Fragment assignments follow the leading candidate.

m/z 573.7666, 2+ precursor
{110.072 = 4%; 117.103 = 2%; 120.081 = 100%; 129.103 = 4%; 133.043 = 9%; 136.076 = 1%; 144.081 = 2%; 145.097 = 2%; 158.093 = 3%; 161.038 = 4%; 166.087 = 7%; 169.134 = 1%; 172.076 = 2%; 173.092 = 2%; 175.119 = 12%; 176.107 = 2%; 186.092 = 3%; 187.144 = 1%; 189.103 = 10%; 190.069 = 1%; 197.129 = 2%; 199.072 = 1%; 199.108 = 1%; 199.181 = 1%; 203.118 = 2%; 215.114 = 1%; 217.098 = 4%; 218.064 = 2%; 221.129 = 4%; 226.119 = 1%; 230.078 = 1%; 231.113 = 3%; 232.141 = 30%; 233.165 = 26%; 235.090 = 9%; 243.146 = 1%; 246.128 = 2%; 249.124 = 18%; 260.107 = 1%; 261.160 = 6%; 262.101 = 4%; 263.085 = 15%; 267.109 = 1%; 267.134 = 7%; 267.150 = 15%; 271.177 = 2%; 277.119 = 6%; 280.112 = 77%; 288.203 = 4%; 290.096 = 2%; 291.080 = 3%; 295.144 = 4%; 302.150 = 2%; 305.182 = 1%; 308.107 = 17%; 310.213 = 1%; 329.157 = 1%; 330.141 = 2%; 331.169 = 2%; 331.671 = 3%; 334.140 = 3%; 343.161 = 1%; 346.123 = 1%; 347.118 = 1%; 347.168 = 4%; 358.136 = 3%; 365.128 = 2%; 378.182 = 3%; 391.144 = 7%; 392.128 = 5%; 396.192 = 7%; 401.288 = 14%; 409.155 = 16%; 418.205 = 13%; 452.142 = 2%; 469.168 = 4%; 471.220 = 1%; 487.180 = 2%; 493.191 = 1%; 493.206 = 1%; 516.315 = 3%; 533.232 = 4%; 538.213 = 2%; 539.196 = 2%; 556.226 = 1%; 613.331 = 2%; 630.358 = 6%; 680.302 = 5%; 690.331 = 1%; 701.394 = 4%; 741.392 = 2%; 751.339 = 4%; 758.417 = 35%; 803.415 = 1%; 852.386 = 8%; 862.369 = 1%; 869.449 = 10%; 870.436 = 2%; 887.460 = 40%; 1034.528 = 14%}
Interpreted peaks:
120.081,imm. F
158.093,y1-NH3
175.119,y1
215.114,y2-NH3
232.141,y2
267.150,a2
295.144,b2
329.157,y3-H2O
330.141,y3-NH3
334.140,int. AFD
347.168,y3
378.182,b3-H2O
396.192,b3
418.205,y4
533.232,y5
680.302,y6
751.339,y7
852.386,y8
Ranked matches:
1) FFTAFDAN(deam)GR (0.99)
Modifications: deamidation on N8; Elemental formula: C53H71N13O16; Theoretical neutral mass: 1145.5142 Da

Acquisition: The material is from Mus musculus. Sample details: strain: C57BL/6J; material: isolated lung alveolar type 2 cells; genotype: wild type (WT/CreERT). The proteins had been digested by trypsin. Acquired on Q Exactive HF with HCD.